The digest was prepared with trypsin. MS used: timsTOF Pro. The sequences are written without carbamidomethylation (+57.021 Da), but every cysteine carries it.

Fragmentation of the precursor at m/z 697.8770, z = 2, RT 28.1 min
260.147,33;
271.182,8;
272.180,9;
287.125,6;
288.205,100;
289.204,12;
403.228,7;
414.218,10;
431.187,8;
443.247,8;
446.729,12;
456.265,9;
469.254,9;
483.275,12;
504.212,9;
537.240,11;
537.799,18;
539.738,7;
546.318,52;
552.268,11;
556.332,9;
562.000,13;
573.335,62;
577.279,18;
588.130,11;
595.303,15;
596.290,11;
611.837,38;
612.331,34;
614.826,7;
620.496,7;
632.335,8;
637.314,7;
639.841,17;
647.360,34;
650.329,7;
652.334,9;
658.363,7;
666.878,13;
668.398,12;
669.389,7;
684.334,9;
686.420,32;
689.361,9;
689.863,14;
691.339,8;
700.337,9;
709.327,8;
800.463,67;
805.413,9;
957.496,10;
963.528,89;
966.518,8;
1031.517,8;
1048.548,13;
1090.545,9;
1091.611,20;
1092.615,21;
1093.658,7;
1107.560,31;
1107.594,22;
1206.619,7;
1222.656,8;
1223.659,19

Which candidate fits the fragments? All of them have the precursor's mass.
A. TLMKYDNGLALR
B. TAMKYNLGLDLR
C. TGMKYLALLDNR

B, i.e. TAMKYNLGLDLR. Matched b and y fragment ions: 3 for A, 13 for B and 1 for C.

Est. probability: 0.99
Assignments: 271.182 y2-NH3 | 288.205 y2 | 403.228 y3 | 414.218 b4-H2O | 537.799 y9-NH3 2+ | 546.318 y9 2+ | 573.335 y5 | 577.279 b5-H2O | 611.837 y10 2+ | 647.360 y11 2+ | 668.398 y6-H2O | 669.389 y6-NH3 | 686.420 y6 | 689.361 precursor-NH3 2+ | 689.863 precursor-NH3 2+ isotope | 709.327 b6 | 800.463 y7 | 963.528 y8 | 1090.545 b10-NH3 | 1091.611 y9 | 1092.615 y9 isotope | 1107.560 b10 | 1222.656 y10